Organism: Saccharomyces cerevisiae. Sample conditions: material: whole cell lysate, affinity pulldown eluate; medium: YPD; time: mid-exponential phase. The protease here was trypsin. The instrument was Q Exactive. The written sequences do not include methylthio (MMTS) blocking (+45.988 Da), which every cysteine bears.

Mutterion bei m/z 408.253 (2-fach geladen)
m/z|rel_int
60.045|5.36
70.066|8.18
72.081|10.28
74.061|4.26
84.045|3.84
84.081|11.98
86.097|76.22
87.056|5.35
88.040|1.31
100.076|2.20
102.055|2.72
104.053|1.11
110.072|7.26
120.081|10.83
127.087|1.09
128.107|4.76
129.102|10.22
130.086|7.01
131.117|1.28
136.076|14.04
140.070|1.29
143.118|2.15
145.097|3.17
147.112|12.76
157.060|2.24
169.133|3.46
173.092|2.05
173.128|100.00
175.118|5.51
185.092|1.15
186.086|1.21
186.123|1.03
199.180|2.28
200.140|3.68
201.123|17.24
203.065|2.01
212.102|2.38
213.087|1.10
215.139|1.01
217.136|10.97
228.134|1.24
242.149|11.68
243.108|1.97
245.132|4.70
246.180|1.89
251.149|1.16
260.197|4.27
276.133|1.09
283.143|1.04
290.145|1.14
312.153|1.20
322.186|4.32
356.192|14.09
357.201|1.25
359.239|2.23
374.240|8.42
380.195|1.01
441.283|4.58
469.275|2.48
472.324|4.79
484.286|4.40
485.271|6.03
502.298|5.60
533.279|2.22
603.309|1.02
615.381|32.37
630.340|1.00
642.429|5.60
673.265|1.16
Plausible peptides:
1) SILQNIK (65%)
2) SILQNLK (35%)
Precursor neutral mass: 814.491 Da
Ions assigned, assuming the first: {"a1": 60.045, "imm Q-NH3": 84.045, "imm K-NH3": 84.081, "imm L/I": 86.097, "imm N": 87.056, "y1-H2O": 129.102, "y1-NH3": 130.086, "y1": 147.112, "a2": 173.128, "internal NI-CO": 200.140, "b2": 201.123, "internal NI": 228.134, "internal LQ": 242.149, "internal QN": 243.108, "y2": 260.197, "internal LQN": 356.192, "y3": 374.240, "internal ILQN": 469.275, "y4-H2O": 484.286, "y4-NH3": 485.271, "y4": 502.298, "y5": 615.381}